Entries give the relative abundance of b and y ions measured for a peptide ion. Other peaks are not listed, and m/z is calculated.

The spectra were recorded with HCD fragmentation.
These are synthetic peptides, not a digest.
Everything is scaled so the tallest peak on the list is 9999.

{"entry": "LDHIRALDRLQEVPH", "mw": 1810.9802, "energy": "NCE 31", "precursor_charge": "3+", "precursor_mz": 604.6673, "msms": {"934.510": [700, "b8+"], "828.963": [600, "b14++"], "780.436": [9999, "b13++"], "730.902": [8197, "b12++"], "723.912": [300, "y12++"], "722.383": [600, "y6+"], "667.370": [300, "y11++"], "666.381": [1200, "b11++"], "589.320": [500, "y10++"], "545.809": [300, "b9++"], "481.241": [100, "y4+"], "439.746": [800, "y7++"], "410.245": [100, "b7++"], "366.177": [200, "b3+"], "352.198": [200, "y3+"], "253.130": [5200, "y2+"], "156.077": [2900, "y1+"]}}

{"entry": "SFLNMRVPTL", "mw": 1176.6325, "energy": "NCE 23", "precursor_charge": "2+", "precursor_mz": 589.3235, "msms": {"1046.545": [1300, "b9+"], "943.539": [9599, "y8+"], "848.445": [9901, "b7+"], "830.455": [9999, "y7+"], "749.376": [2300, "b6+"], "716.412": [3200, "y6+"], "593.275": [600, "b5+"], "585.372": [2500, "y5+"], "545.807": [900, "y9++"], "523.776": [3200, "b9++"], "473.252": [1000, "b8++"], "472.273": [3601, "y8++"], "462.235": [600, "b4+"], "429.271": [1300, "y4+"], "424.726": [400, "b7++"], "348.192": [2500, "b3+"], "330.202": [7997, "y3+"], "235.108": [8300, "b2+"], "233.150": [400, "y2+"], "132.102": [1300, "y1+"]}}

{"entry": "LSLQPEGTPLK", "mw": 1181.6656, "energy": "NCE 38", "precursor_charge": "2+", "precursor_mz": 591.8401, "msms": {"1069.589": [600, "y10+"], "982.557": [300, "y9+"], "869.473": [200, "y8+"], "741.414": [9999, "y7+"], "644.361": [700, "y6+"], "515.319": [1700, "y5+"], "458.297": [700, "y4+"], "442.266": [200, "b4+"], "371.211": [700, "y7++"], "357.250": [8598, "y3+"], "314.207": [300, "b3+"], "260.197": [1100, "y2+"], "201.123": [2900, "b2+"], "147.113": [2300, "y1+"]}}

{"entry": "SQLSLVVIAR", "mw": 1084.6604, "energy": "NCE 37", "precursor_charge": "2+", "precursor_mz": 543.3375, "msms": {"870.577": [9501, "y8+"], "757.493": [9599, "y7+"], "670.461": [3000, "y6+"], "557.377": [4199, "y5+"], "458.309": [2700, "y4+"], "416.214": [300, "b4+"], "359.240": [1000, "y3+"], "329.182": [1000, "b3+"], "246.156": [700, "y2+"], "216.098": [9999, "b2+"], "175.119": [2099, "y1+"]}}

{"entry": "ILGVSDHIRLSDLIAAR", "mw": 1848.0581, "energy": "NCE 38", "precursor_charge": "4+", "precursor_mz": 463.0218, "msms": {"1306.711": [100, "b12+"], "858.504": [1700, "y8+"], "811.952": [3798, "y15++"], "783.442": [900, "y14++"], "745.420": [1500, "y7+"], "733.907": [9901, "y13++"], "722.383": [1999, "b7+"], "690.391": [1899, "y12++"], "658.388": [1000, "y6+"], "653.859": [500, "b12++"], "632.878": [9999, "y11++"], "585.324": [700, "b6+"], "564.348": [3000, "y10++"], "543.361": [5200, "y5+"], "541.637": [300, "y15+++"], "507.806": [1500, "y9++"], "489.607": [900, "y13+++"], "430.277": [2900, "y4+"], "422.254": [1200, "y11+++"], "418.237": [300, "b8++"], "361.695": [800, "b7++"], "317.193": [4699, "y3+"], "284.197": [400, "b3+"], "246.156": [1100, "y2+"], "227.175": [1800, "b2+"], "175.119": [5497, "y1+"]}}

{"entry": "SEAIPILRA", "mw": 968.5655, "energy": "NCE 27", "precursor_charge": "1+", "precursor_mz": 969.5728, "msms": {"880.525": [3701, "b8+"], "753.498": [9999, "y7+"], "724.424": [500, "b7+"], "682.461": [600, "y6+"], "611.340": [800, "b6+"], "569.377": [1500, "y5+"], "498.256": [700, "b5+"], "401.203": [1100, "b4+"], "359.240": [500, "y3+"], "288.119": [2300, "b3+"]}}

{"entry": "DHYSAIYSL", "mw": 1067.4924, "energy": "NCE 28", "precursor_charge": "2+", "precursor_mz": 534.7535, "msms": {"937.405": [1200, "b8+"], "850.373": [3501, "b7+"], "687.310": [9999, "b6+"], "574.226": [5097, "b5+"], "503.188": [900, "b4+"], "469.206": [400, "b8++"], "425.690": [200, "b7++"], "416.156": [1500, "b3+"], "382.197": [700, "y3+"], "253.093": [1600, "b2+"], "219.134": [7597, "y2+"], "132.102": [3300, "y1+"], "110.071": [100, "immonium H"]}}